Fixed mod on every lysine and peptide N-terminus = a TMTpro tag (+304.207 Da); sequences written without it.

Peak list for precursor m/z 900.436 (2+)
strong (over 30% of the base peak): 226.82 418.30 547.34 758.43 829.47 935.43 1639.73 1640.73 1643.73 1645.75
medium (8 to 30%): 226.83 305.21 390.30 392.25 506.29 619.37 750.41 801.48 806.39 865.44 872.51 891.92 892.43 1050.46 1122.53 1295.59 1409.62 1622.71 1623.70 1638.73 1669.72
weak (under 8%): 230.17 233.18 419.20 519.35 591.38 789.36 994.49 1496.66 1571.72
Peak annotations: 305.21 cleaved tag; 392.25 b1; 419.20 y3-NH3; 506.29 b2; 591.38 a3; 619.37 b3; 750.41 b4; 789.36 y6-NH3; 806.39 y6; 865.44 b5; 891.92 parent-NH3²⁺; 892.43 parent-NH3²⁺ iso1; 935.43 y7; 994.49 b6; 1050.46 y8; 1122.53 b7
Call: SNLMDEQNQNFR (very strong, 99%)
Mods: only the fixed ones | Elemental formula: C68[13C]7H119N21[15N]2O26S | Theoretical neutral mass: 1798.8593 Da | Explained intensity: 21% | Cleavages seen: 7 of 11 | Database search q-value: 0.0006 | Protein match: Hypthetical protein (Bd2100, Q6MLB4) | Location: 262-273 | Organism: Bdellovibrio bacteriovorus | Precursor neutral mass: 1798.857 Da | Residues whose order the peaks leave open: N8-R12

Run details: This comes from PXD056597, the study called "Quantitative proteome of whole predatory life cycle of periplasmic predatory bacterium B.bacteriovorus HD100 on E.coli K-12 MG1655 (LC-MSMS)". The analysed material came from Bdellovibrio bacteriovorus HD100. Conditions of this sample: strain: HD100 and K-12 MG1655; material: cell pellet; genotype: wild type; medium: Ca/HEPES buffer. The digesting enzyme was trypsin. The experiment used Orbitrap Fusion Lumos as its mass spectrometer.